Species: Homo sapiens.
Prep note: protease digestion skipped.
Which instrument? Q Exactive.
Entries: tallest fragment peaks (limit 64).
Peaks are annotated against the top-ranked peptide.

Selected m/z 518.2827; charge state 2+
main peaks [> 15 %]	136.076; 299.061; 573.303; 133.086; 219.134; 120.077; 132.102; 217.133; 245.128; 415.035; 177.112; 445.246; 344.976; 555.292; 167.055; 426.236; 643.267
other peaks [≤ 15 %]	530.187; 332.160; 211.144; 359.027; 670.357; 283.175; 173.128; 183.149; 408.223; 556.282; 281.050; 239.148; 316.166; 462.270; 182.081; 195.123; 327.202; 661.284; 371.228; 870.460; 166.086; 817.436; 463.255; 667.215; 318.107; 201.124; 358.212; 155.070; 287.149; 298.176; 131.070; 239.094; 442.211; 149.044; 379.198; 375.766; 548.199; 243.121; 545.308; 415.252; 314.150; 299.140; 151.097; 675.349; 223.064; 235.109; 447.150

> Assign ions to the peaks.
132.102: y1
219.134: y2
463.255: y4
245.128: b2
358.212: b3
445.246: b4
573.303: b5
670.357: b6
201.124: y2-H2O
555.292: b5-H2O
556.282: b5-NH3
217.133: a2
545.308: a5
298.176: internal-PLS
314.150: internal-PFS-H2O
332.160: internal-PFS
426.236: internal-PLSQ

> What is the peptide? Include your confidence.
FPLSQPFSL, 99%

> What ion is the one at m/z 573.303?
mz=573.303; ion=b5; description=the first 5 residues (FPLSQ), charge 1+

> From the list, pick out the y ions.
y1, y2 and y4.